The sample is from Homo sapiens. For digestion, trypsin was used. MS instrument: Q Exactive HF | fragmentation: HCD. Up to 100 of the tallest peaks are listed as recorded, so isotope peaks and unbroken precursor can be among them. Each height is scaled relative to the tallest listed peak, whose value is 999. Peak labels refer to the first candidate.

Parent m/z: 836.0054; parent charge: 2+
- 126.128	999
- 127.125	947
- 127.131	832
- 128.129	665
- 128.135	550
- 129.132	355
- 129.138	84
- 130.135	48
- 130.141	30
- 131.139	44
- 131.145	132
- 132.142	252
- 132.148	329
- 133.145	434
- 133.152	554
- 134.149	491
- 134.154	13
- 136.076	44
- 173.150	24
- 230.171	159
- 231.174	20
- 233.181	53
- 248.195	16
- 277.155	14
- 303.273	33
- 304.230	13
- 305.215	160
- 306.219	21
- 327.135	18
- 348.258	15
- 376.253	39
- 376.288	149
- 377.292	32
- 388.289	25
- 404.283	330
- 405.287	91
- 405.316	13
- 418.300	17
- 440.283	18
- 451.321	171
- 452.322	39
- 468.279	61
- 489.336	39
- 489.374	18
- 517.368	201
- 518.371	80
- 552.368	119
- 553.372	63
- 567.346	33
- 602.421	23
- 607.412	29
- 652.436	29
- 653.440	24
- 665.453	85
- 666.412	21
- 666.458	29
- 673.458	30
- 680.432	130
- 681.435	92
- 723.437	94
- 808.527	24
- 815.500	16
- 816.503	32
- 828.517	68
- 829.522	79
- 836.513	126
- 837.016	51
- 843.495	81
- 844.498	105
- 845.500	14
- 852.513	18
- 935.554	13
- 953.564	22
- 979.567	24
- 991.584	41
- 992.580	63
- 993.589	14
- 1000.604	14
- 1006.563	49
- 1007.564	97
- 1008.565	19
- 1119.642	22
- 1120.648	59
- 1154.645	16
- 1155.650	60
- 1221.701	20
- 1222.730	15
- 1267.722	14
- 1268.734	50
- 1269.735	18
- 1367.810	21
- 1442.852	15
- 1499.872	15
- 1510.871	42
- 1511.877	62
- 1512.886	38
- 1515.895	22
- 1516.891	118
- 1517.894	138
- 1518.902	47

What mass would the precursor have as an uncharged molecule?
Evaluating 2 × (m/z − 1.00728) gives 1669.996 Da.

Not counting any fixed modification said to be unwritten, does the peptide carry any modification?
Yes; a TMTpro tag on the N-terminus and a TMTpro tag on K8.

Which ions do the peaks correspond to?
451.321 → y1
552.368 → y2
665.453 → y3
828.517 → y4
991.584 → y5
1154.645 → y6
1267.722 → y7
404.283 → b1
517.368 → b2
680.432 → b3
843.495 → b4
1006.563 → b5
1119.642 → b6
376.288 → a1
489.374 → a2
652.436 → a3
815.500 → a4
136.076 → Y immonium
305.215 → tag ion
126.128 → tag reporter
127.125 → tag reporter
127.131 → tag reporter
128.129 → tag reporter
128.135 → tag reporter
129.132 → tag reporter
129.138 → tag reporter
130.135 → tag reporter
130.141 → tag reporter
131.139 → tag reporter
131.145 → tag reporter
132.142 → tag reporter
132.148 → tag reporter
133.145 → tag reporter
133.152 → tag reporter
134.149 → tag reporter
134.154 → tag reporter
306.219 → tag ion 13C
377.292 → a1 13C
405.287 → b1 13C
452.322 → y1 13C
518.371 → b2 13C
553.372 → y2 13C
653.440 → a3 13C
666.458 → y3 13C
681.435 → b3 13C

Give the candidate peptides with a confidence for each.
[+304.2071]-VLYYYLTK[+304.2071]
Probability correct: 99%

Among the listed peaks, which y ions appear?
y1, y2, y3, y4, y5, y6 and y7.

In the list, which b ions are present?
b1, b2, b3, b4, b5 and b6.

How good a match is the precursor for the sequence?
We calculate m/z 836.0043, so the error is +1.3 ppm.